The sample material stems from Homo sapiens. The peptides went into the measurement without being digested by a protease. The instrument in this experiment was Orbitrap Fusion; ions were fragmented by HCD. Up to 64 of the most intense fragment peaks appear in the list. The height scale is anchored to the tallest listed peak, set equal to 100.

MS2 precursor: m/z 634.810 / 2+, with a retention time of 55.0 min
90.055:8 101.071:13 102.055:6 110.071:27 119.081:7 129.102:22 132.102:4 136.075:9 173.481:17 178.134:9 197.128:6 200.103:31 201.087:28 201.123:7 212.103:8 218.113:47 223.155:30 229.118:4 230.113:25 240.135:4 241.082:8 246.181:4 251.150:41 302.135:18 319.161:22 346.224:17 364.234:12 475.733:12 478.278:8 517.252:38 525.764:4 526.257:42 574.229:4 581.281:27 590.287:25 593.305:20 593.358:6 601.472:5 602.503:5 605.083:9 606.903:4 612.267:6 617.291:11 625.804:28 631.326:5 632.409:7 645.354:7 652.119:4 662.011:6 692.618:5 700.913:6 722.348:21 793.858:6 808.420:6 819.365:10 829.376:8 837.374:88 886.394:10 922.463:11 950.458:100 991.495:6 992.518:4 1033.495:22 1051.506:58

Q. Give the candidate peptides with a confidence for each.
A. HLLNDEDLTQA
Conf.: almost certain, 99%

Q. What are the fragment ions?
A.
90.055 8 y1
101.071 13 imm(Q)
102.055 6 imm(E)
110.071 27 imm(H)
119.081 7 ?
129.102 22 ?
132.102 4 ?
136.075 9 ?
173.481 17 ?
178.134 9 ?
197.128 6 ?
200.103 31 y2-H2O
201.087 28 y2-NH3
201.123 7 DL-CO internal
212.103 8 TQ-H2O internal
218.113 47 y2
223.155 30 a2
229.118 4 DL internal
230.113 25 TQ internal
240.135 4 ?
241.082 8 ?
246.181 4 ?
251.150 41 b2
302.135 18 y3-NH3
319.161 22 y3
346.224 17 b3-H2O
364.234 12 b3
475.733 12 b8(2+)
478.278 8 b4
517.252 38 b9-H2O(2+)
525.764 4 ?
526.257 42 b9(2+)
574.229 4 ?
581.281 27 b10-H2O(2+)
590.287 25 b10(2+)
593.305 20 b5
593.358 6 ?
601.472 5 ?
602.503 5 ?
605.083 9 ?
606.903 4 ?
612.267 6 ?
617.291 11 ?
625.804 28 prec-H2O(2+)
631.326 5 ?
632.409 7 ?
645.354 7 ?
652.119 4 ?
662.011 6 ?
692.618 5 ?
700.913 6 ?
722.348 21 b6
793.858 6 ?
808.420 6 ?
819.365 10 b7-H2O
829.376 8 ?
837.374 88 b7
886.394 10 ?
922.463 11 a8
950.458 100 b8
991.495 6 ?
992.518 4 ?
1033.495 22 b9-H2O
1051.506 58 b9

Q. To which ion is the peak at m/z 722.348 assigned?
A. The ion b6 accounts for m/z 722.348: the first 6 residues (HLLNDE), charge 1+.

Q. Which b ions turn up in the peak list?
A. b2, b3, b4, b5, b6, b7, b8, b9 and b10.